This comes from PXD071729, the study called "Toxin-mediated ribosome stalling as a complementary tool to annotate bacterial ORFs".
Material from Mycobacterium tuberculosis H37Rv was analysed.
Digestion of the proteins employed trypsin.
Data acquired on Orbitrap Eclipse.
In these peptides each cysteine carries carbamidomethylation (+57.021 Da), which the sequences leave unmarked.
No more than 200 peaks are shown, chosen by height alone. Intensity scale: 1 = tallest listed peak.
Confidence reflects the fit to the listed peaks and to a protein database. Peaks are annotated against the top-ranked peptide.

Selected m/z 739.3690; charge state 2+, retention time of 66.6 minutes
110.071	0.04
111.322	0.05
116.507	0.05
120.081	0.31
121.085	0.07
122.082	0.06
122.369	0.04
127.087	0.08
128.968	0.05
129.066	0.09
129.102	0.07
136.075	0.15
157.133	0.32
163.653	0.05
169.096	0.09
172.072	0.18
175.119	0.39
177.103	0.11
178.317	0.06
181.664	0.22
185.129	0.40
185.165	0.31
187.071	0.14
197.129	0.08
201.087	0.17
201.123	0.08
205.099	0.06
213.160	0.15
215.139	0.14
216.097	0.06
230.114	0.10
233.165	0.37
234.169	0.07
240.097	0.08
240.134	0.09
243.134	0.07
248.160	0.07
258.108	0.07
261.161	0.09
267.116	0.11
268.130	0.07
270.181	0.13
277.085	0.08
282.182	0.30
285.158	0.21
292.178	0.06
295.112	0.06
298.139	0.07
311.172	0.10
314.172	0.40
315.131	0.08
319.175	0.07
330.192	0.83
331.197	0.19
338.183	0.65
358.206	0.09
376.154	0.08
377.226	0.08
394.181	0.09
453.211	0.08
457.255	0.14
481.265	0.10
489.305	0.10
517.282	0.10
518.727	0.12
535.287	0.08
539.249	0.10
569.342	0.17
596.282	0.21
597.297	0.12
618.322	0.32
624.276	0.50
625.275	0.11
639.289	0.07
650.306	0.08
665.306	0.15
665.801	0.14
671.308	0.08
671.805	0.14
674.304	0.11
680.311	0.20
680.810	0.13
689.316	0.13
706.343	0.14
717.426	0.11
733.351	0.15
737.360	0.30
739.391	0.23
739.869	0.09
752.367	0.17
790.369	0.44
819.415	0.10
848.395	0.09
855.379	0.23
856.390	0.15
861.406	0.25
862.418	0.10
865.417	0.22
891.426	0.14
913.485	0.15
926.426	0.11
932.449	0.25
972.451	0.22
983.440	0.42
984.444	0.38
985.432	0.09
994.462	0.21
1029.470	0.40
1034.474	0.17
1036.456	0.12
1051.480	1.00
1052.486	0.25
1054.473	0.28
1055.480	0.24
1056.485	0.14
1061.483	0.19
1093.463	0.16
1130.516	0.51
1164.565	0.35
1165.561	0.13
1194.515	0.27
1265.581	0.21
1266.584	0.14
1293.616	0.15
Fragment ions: 175.12 y1, 338.18 y2, 453.21 y3, 624.28 y5, 737.36 y6, 865.42 y7, 994.46 y8, 1051.48 y9, 1164.57 y10, 1293.62 y11, 185.13 b2, 314.17 b3, 848.40 y7-NH3, 157.13 a2, 285.16 int(IGN), 315.13 int(GEQ), 136.08 Y immonium, 625.28 y5 iso1, 1052.49 y9 iso1, 1165.56 y10 iso1
Best match: IAELGEQIGNDYR
Estimated probability: 99%
PTMs: none
Formula: C63H100N18O23
Bonds covered: 10 of 12
Source protein: Hypoxanthine-guanine phosphoribosyltransferase (hpt, P9WHQ9)
Protein positions: 37-49
Species: Mycobacterium tuberculosis
Stretches of unproven order: I1-A2, G9-N10